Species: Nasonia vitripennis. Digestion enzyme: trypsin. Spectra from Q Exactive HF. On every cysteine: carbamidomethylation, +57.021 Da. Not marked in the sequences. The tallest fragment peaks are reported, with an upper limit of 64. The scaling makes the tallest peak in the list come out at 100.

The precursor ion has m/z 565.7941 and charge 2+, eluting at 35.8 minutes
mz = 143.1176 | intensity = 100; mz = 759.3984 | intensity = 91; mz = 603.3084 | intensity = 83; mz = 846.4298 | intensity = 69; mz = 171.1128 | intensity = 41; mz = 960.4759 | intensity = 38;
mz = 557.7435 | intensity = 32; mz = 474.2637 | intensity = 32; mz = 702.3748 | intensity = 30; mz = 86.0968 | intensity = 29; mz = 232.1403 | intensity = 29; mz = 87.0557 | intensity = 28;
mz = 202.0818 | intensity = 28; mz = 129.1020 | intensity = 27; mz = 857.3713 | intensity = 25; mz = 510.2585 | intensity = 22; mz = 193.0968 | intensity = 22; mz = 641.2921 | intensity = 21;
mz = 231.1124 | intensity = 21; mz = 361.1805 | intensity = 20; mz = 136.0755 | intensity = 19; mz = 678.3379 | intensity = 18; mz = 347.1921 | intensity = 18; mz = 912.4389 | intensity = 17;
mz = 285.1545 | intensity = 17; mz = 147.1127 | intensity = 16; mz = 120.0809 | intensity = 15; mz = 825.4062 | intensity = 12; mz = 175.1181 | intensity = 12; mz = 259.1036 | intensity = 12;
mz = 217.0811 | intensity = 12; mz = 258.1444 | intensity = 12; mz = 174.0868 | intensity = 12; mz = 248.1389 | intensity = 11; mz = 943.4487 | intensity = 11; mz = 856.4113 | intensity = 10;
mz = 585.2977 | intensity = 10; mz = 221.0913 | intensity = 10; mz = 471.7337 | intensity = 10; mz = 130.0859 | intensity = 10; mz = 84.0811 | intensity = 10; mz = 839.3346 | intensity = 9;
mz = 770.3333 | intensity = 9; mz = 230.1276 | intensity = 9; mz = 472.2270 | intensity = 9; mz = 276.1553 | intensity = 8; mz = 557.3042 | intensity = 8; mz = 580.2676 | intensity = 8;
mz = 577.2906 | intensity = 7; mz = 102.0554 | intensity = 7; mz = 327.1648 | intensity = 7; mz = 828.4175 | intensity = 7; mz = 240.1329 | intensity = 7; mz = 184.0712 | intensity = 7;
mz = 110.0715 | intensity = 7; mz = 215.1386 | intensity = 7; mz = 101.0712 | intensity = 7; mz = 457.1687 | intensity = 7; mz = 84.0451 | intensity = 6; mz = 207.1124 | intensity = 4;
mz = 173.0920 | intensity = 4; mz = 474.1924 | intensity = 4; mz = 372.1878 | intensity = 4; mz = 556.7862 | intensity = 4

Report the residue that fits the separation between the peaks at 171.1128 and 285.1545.
The gap equals 114.0417 and corresponds to asparagine (N), which has a residue mass of 114.0429.

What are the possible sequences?
  GLNSGVEIEGR [very strong]

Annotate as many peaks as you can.
ion	m/z
y1	175.1181
y2	232.1403
y3	361.1805
y4	474.2637
y5	603.3084
y6	702.3748
y7	759.3984
y8	846.4298
y9	960.4759
b2	171.1128
b3	285.1545
b4	372.1878
y5-H2O	585.2977
y8-H2O	828.4175
y9-NH3	943.4487
y9-H2O++	471.7337
y9-NH3++	472.2270
b6-H2O	510.2585
a2	143.1176
p-H2O++	556.7862
int NS-CO	174.0868
int NS-H2O	184.0712
int NS	202.0818
int NSG	259.1036
Imm-E-H2O	84.0451
Imm-L/I	86.0968
Imm-N	87.0557
Imm-E	102.0554
Probably co-isolated: QFSEMYAEK/2 at m/z 566.75, with y1 147.1127, y2 276.1553, y3 347.1921, y5 641.2921, y6 770.3333, y7 857.3713